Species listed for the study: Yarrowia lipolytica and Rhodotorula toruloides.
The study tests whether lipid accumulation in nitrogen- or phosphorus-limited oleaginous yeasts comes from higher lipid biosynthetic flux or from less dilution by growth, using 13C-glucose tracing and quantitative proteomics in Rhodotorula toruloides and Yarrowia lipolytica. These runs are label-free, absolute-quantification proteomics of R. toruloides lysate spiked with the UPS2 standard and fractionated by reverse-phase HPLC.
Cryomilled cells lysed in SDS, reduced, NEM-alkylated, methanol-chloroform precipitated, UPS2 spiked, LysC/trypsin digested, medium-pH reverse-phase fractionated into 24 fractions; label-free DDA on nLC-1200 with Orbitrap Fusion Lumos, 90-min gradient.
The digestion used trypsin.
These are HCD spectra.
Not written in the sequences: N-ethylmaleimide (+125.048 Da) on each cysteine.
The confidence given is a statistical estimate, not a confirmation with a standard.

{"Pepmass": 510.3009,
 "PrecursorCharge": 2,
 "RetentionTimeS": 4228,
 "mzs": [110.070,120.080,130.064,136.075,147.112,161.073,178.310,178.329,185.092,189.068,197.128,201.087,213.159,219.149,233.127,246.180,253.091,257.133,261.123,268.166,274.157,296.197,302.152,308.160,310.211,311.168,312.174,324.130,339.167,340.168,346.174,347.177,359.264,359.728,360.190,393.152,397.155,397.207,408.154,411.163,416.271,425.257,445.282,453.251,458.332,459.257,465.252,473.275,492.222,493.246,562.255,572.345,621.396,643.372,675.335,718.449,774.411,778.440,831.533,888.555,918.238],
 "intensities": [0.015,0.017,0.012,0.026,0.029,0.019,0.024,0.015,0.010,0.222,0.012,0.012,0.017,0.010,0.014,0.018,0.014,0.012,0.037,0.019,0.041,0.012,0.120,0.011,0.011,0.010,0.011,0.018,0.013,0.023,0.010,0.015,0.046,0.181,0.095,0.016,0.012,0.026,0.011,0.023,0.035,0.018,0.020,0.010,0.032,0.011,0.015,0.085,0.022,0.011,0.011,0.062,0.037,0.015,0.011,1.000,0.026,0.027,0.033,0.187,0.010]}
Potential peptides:
1. MGIPYVIVK: 0.99
Modifications: none
Formula: C49H82N10O11S
Cleavages seen: 8 of 8
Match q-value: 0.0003
Precursor neutral mass: 1018.587 Da
Explained peaks: y1 +K (147.112), y2 +V (246.180), y3 +I (359.264), y4 +V (458.332), y5 +Y (621.396), y6 +P (718.449), y6(2+) (359.728), y7 +I (831.533), y7(2+) (416.271), y8 +G (888.555), b2 +MG (189.068), b3 +I (302.152), b7 (774.411), a2 (161.073), a3 (274.157), internal-VI (213.159), internal-PY-28 (233.127), internal-PY (261.123), internal-GIP (268.166), internal-PYV (360.190), internal-IPYV (473.275), internal-PYVIV (572.345), immonium Y (136.075)